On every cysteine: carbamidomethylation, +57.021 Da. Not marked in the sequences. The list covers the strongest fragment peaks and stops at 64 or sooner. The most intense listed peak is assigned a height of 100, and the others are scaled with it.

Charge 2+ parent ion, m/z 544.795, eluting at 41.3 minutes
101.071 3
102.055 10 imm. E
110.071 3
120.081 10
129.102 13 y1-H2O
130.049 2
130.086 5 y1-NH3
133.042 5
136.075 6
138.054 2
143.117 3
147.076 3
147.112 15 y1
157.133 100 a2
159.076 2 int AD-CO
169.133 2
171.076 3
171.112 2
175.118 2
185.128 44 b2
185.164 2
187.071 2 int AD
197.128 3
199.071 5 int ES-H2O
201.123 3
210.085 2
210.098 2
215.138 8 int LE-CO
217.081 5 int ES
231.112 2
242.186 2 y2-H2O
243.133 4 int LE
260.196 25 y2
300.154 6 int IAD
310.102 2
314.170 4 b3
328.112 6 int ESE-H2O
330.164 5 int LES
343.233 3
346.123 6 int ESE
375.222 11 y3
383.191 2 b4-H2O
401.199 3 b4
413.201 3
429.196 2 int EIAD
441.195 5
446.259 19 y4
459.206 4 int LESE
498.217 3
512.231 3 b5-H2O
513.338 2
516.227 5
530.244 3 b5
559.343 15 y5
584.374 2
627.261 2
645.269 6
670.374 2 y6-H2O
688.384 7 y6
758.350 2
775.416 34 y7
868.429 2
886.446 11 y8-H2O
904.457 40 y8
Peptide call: ALESEIADLK [very strong, 99%]
Share of listed intensity explained: 82%
Backbone bonds with an ion: 8 of 9
Neutral mass: 1087.575 Da
Order taken from the database: A1-L2

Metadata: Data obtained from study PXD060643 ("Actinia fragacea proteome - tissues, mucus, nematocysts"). Sample from Actinia fragacea. The sample: extract: SDT buffer protein extract, trypsin digest. The peptides come from proteins digested with trypsin. The peptide ions were fragmented by HCD; the mass spectrometer was Q Exactive HF.